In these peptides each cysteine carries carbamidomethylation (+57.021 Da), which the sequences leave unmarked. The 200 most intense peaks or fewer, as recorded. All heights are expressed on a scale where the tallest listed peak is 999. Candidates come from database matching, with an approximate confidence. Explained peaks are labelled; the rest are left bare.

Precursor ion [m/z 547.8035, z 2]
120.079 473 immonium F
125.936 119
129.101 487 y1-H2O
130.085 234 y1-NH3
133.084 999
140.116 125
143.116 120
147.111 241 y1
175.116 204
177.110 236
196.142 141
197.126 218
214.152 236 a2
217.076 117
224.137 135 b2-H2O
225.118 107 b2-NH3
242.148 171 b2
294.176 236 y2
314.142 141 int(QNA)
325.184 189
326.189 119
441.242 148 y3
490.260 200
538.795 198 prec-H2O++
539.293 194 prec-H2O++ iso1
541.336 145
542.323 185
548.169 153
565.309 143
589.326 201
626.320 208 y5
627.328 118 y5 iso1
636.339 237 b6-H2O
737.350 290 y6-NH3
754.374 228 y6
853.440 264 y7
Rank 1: QLVQNAFFK 0.99
Mods: none | Formula: C52H79N13O13 | Calculated mass: 1093.5920 Da | Error: +0.4 ppm | Share of listed intensity explained: 55% | Bond coverage: 6 of 8 | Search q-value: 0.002 | Order taken from the database: Q1-L2, N5-A6

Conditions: Recorded for this sample: organism: Nicotiana benthamiana. Peptides were generated by digestion with trypsin. Mass spectrometer Orbitrap Exploris 480, fragmentation HCD.